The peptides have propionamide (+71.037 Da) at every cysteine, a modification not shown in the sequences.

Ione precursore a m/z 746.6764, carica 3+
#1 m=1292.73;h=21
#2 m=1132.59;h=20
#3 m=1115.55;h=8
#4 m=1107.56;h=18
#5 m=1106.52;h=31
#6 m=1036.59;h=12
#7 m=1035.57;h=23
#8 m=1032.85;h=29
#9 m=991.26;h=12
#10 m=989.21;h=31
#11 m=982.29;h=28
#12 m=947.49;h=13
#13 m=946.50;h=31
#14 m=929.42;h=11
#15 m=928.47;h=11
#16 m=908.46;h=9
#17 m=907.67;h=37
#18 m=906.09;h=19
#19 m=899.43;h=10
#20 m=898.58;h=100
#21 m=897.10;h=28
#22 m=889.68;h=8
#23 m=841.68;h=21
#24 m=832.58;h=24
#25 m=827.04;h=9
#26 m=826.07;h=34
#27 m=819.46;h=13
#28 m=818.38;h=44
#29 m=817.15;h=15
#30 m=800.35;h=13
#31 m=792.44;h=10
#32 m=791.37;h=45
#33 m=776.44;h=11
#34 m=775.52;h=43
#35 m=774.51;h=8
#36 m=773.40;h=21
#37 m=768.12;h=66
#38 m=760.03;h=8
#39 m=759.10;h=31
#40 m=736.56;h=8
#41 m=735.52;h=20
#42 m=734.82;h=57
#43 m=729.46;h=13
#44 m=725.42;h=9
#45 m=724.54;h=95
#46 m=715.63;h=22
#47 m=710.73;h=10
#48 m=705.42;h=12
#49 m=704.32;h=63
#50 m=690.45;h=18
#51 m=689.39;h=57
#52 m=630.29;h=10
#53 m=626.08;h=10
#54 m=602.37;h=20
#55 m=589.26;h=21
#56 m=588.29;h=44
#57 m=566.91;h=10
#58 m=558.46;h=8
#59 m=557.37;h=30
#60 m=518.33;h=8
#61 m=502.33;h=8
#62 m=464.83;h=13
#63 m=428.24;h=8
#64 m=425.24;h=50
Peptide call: WAGLEFSPFAGEQETYYSR
Confidence: 0.99
Mods: none
Molecular formula: C104H140N24O32
Share of listed intensity explained: 76%
Bonds covered: 13 of 18
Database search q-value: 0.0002
Neutral mass: 2237.007 Da
Fragment annotation: y3 +YSR 425.24 | y4 +Y 588.29 | y5 +T 689.39 | y6 +E 818.38 | y7 +Q 946.50 | y9 +GE 1132.59 | y9^2 566.91 | y10^2 +A 602.37 | y12^2 +PF 724.54 | y13^2 +S 768.12 | y14^2 +F 841.68 | y15^2 +E 906.09 | y17^2 +GL 991.26 | b4 428.24 | b5 +E 557.37 | b6 +F 704.32 | b7 +S 791.37 | b9 +PF 1035.57 | b9^2 518.33 | b10 +A 1106.52 | b12 +GE 1292.73 | b14^2 +QE 775.52 | b15^2 +T 826.07 | b16^2 +Y 907.67 | b17^2 +Y 989.21 | y6-H2O 800.35 | y7-H2O 928.47 | y7-NH3 929.42 | y15-H2O^2 897.10 | b7-H2O 773.40 | b16-H2O^2 898.58 | b5 M+1 558.46 | y4 M+1 589.26 | y5 M+1 690.45 | b6 M+1 705.42 | b7-H2O M+1 774.51 | b7 M+1 792.44 | y6 M+1 819.46 | y7 M+1 947.49 | b9 M+1 1036.59 | b10 M+1 1107.56

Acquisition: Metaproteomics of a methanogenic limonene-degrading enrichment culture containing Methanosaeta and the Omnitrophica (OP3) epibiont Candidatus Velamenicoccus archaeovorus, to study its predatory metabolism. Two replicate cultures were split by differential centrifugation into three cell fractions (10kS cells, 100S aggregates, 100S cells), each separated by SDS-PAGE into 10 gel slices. Recorded for this sample: run type: fraction series; organism: Methanosaeta and Candidatus Velamenicoccus archaeovorus (enrichment culture); material: cells; medium: methanogenic medium with limonene as carbon source; extract: 10 000 S pellet (10kS cells); fraction: gel slice 04. Digestion was done with trypsin. Fragmentation was carried out by CID, with LTQ Orbitrap Velos as the instrument. The fragment scans are low resolution (about ±0.5 m/z).